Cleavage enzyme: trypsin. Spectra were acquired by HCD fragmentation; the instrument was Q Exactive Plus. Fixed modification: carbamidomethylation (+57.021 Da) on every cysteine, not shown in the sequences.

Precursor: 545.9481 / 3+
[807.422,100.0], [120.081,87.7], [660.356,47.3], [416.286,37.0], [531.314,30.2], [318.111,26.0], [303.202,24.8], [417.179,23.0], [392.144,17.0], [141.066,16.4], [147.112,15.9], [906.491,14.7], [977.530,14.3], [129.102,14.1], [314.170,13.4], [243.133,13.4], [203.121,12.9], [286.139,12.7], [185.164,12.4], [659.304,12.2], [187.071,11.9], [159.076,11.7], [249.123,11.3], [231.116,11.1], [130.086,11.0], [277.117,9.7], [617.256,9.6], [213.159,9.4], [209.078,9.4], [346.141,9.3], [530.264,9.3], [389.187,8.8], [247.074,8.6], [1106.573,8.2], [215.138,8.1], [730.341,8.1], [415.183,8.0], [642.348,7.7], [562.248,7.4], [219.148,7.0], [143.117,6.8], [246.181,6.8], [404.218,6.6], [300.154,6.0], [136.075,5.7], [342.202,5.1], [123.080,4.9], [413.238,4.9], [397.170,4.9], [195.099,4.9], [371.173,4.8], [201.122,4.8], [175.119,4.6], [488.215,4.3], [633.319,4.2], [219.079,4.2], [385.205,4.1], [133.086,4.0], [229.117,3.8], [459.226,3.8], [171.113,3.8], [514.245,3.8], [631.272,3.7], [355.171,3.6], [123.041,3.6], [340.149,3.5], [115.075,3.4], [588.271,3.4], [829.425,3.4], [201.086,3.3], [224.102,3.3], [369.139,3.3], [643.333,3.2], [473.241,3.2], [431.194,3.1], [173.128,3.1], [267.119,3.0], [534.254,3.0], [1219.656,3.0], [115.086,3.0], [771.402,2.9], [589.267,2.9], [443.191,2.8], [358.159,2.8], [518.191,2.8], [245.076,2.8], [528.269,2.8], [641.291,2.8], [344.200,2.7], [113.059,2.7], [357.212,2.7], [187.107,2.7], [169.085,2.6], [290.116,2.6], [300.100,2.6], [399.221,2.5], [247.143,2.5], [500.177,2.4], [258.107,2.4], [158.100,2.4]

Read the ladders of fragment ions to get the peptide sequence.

The neutral mass calculated from the precursor m/z 545.9481 and charge 3+ is 1634.822 Da.

y ions read from the C-terminal end; the starting point is water plus a proton (19.018):
y1 147.112: +128.094 = K
y2 246.181: +99.069 = V
y3 303.202: +57.021 = G
y4 416.286: +113.084 = L/I
y5 531.314: +115.028 = D
y6 660.356: +129.042 = E
y7 807.422: +147.066 = F
y8 906.491: +99.069 = V
y9 977.530: +71.039 = A
y10 1106.573: +129.043 = E
y11 1219.656: +113.083 = L/I
What remains between the final y ion and the whole peptide (MH+)? 416.17 = a gap that this step does not resolve

b ladder from the N-terminus, baseline proton = 1.007:
b(n) 187.071: +186.064 = perhaps W, or A + D, or E + G (order unknown)
b(n) 318.111: +131.040 = M
b(n) 417.179: +99.068 = V
b(n) 530.264: +113.085 = L/I
b(n) 659.304: +129.040 = E
b(n) 730.341: +71.037 = A

Reading, N- to C-terminus: [186.064 Da]MVLEAVFEDLGVK (unresolved stretches are given as masses). L stands for leucine or isoleucine, which have the same mass.

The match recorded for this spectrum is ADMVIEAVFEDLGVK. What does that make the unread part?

The gap of 186.064 is AD, calculated 186.064.
Whole peptide: calculated 1634.823 Da, measured 1634.822.

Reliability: very high, 99%
Labelled peaks: 147.112 = y1, 246.181 = y2, 303.202 = y3, 416.286 = y4, 531.314 = y5, 660.356 = y6, 807.422 = y7, 404.218 = y7^2, 906.491 = y8, 977.530 = y9, 1106.573 = y10, 1219.656 = y11, 187.071 = b2, 318.111 = b3, 417.179 = b4, 530.264 = b5, 659.304 = b6, 730.341 = b7, 129.102 = y1-H2O, 130.086 = y1-NH3, 642.348 = y6-H2O, 643.333 = y6-NH3, 300.100 = b3-H2O, 641.291 = b6-H2O, 159.076 = a2, 290.116 = a3, 389.187 = a4, 143.117 = internal AV-CO, 171.113 = internal AV, 185.164 = internal VI-CO, 201.086 = internal EA, 201.122 = internal DL-CO, 203.121 = internal MV-CO, 213.159 = internal VI, 215.138 = internal IE-CO, 219.079 = internal DM-CO, 219.148 = internal VF-CO, 229.117 = internal DL, 231.116 = internal MV, 243.133 = internal IE, 245.076 = internal ED, 247.074 = internal DM, 247.143 = internal VF, 249.123 = internal FE-CO, 277.117 = internal FE, 286.139 = internal DLG, 300.154 = internal EAV, 314.170 = internal IEA, 340.149 = internal EDL-H2O, 342.202 = internal VIE, 344.200 = internal MVI, 346.141 = internal DMV, 358.159 = internal EDL, 385.205 = internal DLGV, 392.144 = internal FED, 413.238 = internal VIEA, 415.183 = internal EDLG, 459.226 = internal DMVI, 473.241 = internal MVIE, 120.081 = imm(F)